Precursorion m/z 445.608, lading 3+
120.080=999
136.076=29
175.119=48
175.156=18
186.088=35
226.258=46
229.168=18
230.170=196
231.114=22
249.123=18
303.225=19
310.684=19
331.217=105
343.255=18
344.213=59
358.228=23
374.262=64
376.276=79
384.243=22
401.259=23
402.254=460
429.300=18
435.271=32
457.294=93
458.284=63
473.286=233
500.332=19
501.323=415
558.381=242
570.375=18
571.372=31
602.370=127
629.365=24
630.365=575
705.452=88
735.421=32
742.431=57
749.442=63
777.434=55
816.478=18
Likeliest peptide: (tmt)-TAVEFLS(-h2o)K(tmt)
ID confidence: 0.90
Formula: C57[13C]8H105N11[15N]2O16
Bonds covered: 6 of 7
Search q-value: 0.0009
From protein: ATP-dependent RNA helicase DHX30 (DHX30, Q7L2E3)
Residues: 831-838
Protein's organism: Homo sapiens
Measured neutral mass: 1333.802 Da
Residues whose order the peaks leave open: L6-S7
Ion assignments: imm F = 120.080, b4 = 630.365, b2 = 402.254, b3 = 501.323, y3 = 558.381, whole tag = 230.170, a4 = 602.370, b1 = 331.217, y4 = 705.452, y1 = 376.276, a2 = 374.262, a5 = 749.442, b5 = 777.434, b2-H2O = 384.243, a1 = 303.225, y5-H2O = 816.478

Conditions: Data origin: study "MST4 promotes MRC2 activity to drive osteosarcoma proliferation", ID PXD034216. The biological source of the sample is Homo sapiens. Sample details: strain: SaOS-2; material: osteosarcoma cells; tmt mix: MST4 overexpression and empty vector control, three replicates each. The proteins were cleaved with trypsin. Precursors were fragmented using HCD; instrument: Orbitrap Fusion.